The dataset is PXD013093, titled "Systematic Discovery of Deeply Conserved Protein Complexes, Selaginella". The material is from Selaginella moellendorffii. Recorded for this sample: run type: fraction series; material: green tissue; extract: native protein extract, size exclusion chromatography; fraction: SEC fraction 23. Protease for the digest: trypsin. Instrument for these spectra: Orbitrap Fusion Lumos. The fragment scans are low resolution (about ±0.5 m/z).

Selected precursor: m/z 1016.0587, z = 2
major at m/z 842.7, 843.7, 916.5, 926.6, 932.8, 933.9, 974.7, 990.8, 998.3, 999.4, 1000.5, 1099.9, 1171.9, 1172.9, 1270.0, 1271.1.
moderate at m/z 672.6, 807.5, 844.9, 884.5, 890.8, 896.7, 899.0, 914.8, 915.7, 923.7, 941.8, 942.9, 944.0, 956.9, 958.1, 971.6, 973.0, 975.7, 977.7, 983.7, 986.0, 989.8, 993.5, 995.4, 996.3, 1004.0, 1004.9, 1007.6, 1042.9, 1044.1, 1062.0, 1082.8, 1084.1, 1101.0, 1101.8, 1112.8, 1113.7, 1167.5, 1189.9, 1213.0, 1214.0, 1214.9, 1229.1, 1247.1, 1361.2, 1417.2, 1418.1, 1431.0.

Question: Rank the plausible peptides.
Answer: DDTVAIFGLGTVGLAIAQAAK
Estimated probability: 99%

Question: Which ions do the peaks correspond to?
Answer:
672.6	y7
842.7	y9
843.7	y9 isotope
914.8	b9-H2O
932.8	b9
941.8	y10
971.6	b10-H2O
989.8	b10
1042.9	y11
1082.8	y12-NH3
1099.9	y12
1101.0	y12 isotope
1171.9	b12-H2O
1189.9	b12
1213.0	y13
1247.1	b13
1270.0	y14
1271.1	y14 isotope
1417.2	y15
1418.1	y15 isotope
1431.0	b15

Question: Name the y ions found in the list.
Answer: y7, y9, y10, y11, y12, y13, y14 and y15.

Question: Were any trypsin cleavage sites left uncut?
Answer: No site was missed.

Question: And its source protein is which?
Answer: Enoyl reductase (ER) domain-containing protein (SELMODRAFT_412976, D8RMY5), residues 208 to 228 (shared; other genes: 1).